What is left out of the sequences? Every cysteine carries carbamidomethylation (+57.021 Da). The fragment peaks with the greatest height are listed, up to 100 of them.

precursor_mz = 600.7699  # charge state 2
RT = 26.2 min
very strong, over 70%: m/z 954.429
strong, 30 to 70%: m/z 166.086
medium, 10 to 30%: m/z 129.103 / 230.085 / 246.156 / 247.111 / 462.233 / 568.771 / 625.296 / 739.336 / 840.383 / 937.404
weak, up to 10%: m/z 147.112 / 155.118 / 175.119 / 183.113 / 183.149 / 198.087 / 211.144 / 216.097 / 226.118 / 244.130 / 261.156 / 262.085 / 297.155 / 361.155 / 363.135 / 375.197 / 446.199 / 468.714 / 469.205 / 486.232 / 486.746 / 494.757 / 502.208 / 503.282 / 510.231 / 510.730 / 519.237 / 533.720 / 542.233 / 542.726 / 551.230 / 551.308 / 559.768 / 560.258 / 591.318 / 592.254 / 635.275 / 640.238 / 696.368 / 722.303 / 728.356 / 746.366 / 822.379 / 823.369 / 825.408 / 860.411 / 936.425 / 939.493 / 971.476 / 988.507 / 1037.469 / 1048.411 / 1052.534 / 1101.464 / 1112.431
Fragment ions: 175.12 -> y(1), 246.16 -> y(2), 375.20 -> y(3), 462.23 -> y(4), 625.30 -> y(5), 739.34 -> y(6), 840.38 -> y(7), 954.43 -> y(8), 1101.46 -> y(9), 551.23 -> y(9) 2+, 247.11 -> b(2), 361.16 -> b(3), 822.38 -> y(7)-H2O, 936.43 -> y(8)-H2O, 937.40 -> y(8)-NH3, 468.71 -> y(8)-H2O 2+, 469.21 -> y(8)-NH3 2+, 1037.47 -> y(9)-CH4SO, 519.24 -> y(9)-CH4SO 2+, 542.23 -> y(9)-H2O 2+, 542.73 -> y(9)-NH3 2+, 183.11 -> b(2)-CH4SO, 297.16 -> b(3)-CH4SO, 568.77 -> parent-CH4SO 2+, 592.25 -> parent-NH3 2+, 198.09 -> internal NT-H2O, 216.10 -> internal NT, 262.09 -> internal M[Oxidation]N, 363.14 -> internal M[Oxidation]NT
Ranking: {"VM[Oxidation]NTNYSEAR": "99%"}
Mods: oxidation on M2
Chemical formula: C48H77N15O19S
Theoretical neutral mass: 1199.5241 Da
Backbone bonds with an ion: 9 of 9
Residues the ladder does not order: none

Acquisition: Source organism: Homo sapiens. Method used for fragmentation: HCD.